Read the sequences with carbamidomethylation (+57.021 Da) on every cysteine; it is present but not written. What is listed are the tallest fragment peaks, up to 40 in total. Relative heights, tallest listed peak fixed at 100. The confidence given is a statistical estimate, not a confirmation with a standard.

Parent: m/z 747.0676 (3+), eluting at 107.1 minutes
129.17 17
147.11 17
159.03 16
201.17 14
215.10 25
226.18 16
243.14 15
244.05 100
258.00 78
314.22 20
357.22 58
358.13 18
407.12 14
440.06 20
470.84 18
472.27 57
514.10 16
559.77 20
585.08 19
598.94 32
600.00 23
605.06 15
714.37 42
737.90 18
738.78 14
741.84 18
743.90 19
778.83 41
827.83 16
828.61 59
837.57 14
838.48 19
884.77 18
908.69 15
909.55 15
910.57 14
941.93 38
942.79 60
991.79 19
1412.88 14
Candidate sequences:
1. [Carbamyl]-DVVDIVEACPRLDMILIPK (confidence 85%)
Chemical formula: C98H167N25O30S2 | Theoretical neutral mass: 2238.1752 Da | Error: +2.6 ppm | Explained intensity: 57% | Cleavages seen: 9 of 18 | Source protein: CoA ester lyase (mclA, P71503) | Neutral mass: 2238.181 Da
Fragment annotation: 147.11 y1 +K, 244.05 y2 +P, 714.37 y6, 942.79 y8 +LD, 778.83 y13++, 827.83 y14++ +V, 884.77 y15++ +I, 991.79 y17++ +VD, 159.03 b1 +[Carbamyl]-D, 258.00 b2 +V, 472.27 b4 +VD, 585.08 b5 +I, 129.17 y1-H2O, 226.18 y2-H2O, 357.22 y3 or b3, 941.93 b16++ or y16++

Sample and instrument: The biological material was derived from Methylorubrum extorquens PA1. The digest was prepared with trypsin. Fragmentation: HCD; instrument: Orbitrap Fusion. Low-resolution MS/MS; allow 0.5 m/z on fragment masses.